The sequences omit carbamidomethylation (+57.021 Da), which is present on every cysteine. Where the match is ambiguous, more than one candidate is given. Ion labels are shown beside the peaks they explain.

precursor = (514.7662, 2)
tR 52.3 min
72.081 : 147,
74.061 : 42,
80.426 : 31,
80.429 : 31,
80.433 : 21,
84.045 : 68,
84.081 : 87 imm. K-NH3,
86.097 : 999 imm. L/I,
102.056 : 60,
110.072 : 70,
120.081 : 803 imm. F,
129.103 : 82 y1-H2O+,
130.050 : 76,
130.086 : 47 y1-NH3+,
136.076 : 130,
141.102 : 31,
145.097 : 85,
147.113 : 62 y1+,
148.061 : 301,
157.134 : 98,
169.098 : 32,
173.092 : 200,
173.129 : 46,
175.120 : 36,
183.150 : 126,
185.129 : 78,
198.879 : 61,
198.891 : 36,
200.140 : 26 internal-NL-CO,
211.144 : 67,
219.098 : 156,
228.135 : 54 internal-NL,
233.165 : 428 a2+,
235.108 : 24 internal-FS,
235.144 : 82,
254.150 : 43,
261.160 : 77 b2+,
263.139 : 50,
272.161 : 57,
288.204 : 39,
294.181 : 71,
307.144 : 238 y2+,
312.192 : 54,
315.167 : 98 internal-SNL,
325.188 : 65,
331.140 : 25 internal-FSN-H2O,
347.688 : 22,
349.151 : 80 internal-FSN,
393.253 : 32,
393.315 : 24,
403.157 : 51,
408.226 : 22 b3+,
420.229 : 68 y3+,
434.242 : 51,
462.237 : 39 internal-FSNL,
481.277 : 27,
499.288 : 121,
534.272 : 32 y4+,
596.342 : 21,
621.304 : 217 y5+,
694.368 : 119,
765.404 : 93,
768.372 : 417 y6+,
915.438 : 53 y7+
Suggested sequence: LFFSNLCK
Match confidence: almost certain
Competing matches: none
Modified residues: only the fixed ones
Calculated monoisotopic mass: 1027.5161 Da
Precursor mass error: +1.7 ppm
Share of listed intensity explained: 57%
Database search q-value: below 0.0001
Neutral mass: 1027.518 Da

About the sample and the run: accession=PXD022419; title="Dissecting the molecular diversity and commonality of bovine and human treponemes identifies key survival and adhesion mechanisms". The sample was digested using trypsin. Spectra were acquired on Q Exactive.